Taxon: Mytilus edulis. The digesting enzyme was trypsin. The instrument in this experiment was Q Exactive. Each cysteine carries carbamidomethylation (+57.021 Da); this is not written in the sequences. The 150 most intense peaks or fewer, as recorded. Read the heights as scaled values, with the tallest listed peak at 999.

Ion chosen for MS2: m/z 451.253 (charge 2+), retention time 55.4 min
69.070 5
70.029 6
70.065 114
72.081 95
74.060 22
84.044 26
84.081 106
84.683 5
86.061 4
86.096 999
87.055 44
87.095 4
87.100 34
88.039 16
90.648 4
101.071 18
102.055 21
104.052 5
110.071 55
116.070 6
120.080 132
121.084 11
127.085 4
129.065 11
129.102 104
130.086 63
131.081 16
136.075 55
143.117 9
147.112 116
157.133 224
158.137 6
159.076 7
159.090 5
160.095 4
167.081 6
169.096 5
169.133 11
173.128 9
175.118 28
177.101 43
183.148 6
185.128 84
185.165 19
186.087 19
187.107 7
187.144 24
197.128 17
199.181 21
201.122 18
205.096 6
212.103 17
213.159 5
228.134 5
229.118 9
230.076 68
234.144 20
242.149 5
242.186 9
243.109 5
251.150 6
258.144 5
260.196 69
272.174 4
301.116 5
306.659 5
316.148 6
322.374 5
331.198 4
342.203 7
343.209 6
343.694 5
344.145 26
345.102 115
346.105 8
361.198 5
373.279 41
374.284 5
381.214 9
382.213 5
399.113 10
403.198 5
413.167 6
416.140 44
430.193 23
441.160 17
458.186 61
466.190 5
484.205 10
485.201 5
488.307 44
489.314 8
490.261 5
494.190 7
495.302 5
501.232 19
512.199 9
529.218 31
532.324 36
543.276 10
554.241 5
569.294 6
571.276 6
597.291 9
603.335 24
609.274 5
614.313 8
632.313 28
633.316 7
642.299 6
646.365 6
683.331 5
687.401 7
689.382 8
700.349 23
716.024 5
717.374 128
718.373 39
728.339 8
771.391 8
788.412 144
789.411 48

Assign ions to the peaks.
y1 +K (147.112) | y2 +L (260.196) | y3 +L (373.279) | y4 +D (488.307) | y5 +D (603.335) | y6 +N (717.374) | y7 +A (788.412) | b2 +LA (185.128) | b5 +NDD (529.218) | y1-H2O (129.102) | y1-NH3 (130.086) | y2-H2O (242.186) | y6-NH3 (700.349) | y7-NH3 (771.391) | b5-NH3 (512.199) | a2 (157.133) | a5 (501.232) | internal AN (186.087) | internal DL-CO (201.122) | internal DL (229.118) | internal ND (230.076) | internal DLL (342.203) | internal DDL (344.145) | internal NDD (345.102) | internal ANDD (416.140) | internal NDDL (458.186) | imm. K-NH3 (84.081) | imm. L/I (86.096) | imm. N (87.055) | imm. D (88.039) | imm. L/I 13C (87.100) | a2 13C (158.137) | internal NDD 13C (346.105) | y3 13C (374.284) | y4 13C (489.314) | y6 13C (718.373) | y7 13C (789.411)

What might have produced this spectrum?
LANDDLLK, 0.99

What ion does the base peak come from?
Ion: imm. L/I. m/z: 86.096. Corresponds to the immonium ion of leucine or isoleucine.

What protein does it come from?
Glutamate carboxypeptidase 2 (MEDL_12148, A0A8S3QQT9), residues 653 to 660 (shared; other genes: 2).

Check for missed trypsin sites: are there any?
No, none.